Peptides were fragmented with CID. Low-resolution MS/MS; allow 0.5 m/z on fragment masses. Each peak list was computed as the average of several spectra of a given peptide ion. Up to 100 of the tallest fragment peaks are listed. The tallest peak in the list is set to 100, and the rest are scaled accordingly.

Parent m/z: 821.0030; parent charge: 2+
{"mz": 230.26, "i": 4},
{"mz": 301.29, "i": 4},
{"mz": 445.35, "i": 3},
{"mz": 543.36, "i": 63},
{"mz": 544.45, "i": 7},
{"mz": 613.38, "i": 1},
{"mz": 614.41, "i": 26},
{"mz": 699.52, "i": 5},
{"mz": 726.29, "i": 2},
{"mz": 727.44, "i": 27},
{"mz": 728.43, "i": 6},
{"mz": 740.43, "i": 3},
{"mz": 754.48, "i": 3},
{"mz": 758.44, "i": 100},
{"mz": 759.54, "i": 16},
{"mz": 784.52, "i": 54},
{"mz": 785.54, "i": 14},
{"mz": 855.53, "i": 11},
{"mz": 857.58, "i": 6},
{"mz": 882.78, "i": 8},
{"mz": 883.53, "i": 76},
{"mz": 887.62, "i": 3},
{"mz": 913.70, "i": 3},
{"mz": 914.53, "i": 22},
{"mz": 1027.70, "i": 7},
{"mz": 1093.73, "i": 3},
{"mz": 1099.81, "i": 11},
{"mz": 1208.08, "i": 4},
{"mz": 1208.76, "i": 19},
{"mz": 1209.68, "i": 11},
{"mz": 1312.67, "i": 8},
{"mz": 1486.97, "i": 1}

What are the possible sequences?
[TMT6plex]-VVDALGVPIDGK[TMT6plex] (99%)

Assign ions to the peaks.
758.44 -> y5, 857.58 -> y6, 914.53 -> y7, 1027.70 -> y8, 1312.67 -> y11, 543.36 -> b3, 614.41 -> b4, 727.44 -> b5, 784.52 -> b6, 883.53 -> b7, 1093.73 -> b9, 1208.76 -> b10, 740.43 -> y5-H2O, 301.29 -> a1, 699.52 -> a5, 855.53 -> a7, 544.45 -> b3 iso1, 728.43 -> b5 iso1, 759.54 -> y5 iso1, 785.54 -> b6 iso1, 1209.68 -> b10 iso1